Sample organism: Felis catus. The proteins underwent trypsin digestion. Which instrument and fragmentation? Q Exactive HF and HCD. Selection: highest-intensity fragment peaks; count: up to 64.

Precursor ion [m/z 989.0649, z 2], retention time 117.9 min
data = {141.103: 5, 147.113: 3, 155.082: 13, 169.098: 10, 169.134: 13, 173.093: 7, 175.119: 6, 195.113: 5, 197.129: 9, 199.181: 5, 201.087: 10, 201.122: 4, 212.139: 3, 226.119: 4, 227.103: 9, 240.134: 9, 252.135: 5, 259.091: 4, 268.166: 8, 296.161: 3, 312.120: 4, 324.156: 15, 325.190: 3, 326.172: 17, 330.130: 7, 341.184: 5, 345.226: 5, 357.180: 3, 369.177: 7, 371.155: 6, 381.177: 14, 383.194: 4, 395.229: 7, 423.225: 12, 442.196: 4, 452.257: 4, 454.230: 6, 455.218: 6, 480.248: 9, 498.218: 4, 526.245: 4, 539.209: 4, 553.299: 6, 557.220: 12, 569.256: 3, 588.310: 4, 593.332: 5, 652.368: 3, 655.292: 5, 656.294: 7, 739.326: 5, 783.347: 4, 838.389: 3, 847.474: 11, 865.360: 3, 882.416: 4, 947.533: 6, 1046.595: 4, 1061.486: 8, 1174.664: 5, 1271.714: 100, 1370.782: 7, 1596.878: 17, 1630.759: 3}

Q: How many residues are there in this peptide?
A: The peptide has 20 residues.

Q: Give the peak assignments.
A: 175.119 y1 +R; 345.226 y3 +GL; 588.310 y6 +GGE; 947.533 y9 +FVL; 1046.595 y10 +V; 1174.664 y12 +GA; 1271.714 y13 +P; 1370.782 y14 +V; 1596.878 y16 +PE; 847.474 y17(2+) +P; 199.181 a2; 226.119 int PGA; 252.135 int GPP; 268.166 int LGP; 324.156 int PPE; 325.190 int VPGA; 326.172 int PEV; 357.180 int LGGE; 381.177 int GPPE; 383.194 int EVPG; 423.225 int PPEV; 480.248 int PEVPG

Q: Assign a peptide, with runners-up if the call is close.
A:
#1 LLGPPEVPGAVFVLGGEGLR (confidence 0.99)